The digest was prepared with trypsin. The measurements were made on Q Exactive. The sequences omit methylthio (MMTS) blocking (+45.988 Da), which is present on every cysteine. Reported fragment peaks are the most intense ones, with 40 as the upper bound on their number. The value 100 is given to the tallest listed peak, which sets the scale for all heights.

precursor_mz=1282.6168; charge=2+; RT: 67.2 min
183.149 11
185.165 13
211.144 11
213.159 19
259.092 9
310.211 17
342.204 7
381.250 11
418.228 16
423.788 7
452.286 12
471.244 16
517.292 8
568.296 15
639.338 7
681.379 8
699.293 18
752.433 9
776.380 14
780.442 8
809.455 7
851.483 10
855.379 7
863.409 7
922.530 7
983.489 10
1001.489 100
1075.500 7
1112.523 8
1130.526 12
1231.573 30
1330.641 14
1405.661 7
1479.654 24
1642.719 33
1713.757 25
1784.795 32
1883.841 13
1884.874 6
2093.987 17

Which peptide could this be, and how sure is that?
LVEEPIVAAYCVTEPGAGSDVN[+0.9840]GVK
Assignment confidence: fairly confident, 90%

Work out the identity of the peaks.
- 183.149: internal-PI-CO
- 185.165: a2
- 211.144: internal-PI
- 213.159: b2
- 259.092: internal-EE
- 310.211: internal-PIV
- 342.204: b3
- 381.250: internal-PIVA
- 418.228: y4
- 452.286: internal-PIVAA
- 471.244: b4
- 517.292: y5
- 568.296: b5
- 681.379: b6
- 776.380: y8
- 780.442: b7
- 851.483: b8
- 922.530: b9
- 983.489: y11-H2O
- 1001.489: y11
- 1112.523: y12-H2O
- 1130.526: y12
- 1231.573: y13
- 1330.641: y14
- 1479.654: y15
- 1642.719: y16
- 1713.757: y17
- 1784.795: y18
- 1883.841: y19
- 2093.987: y21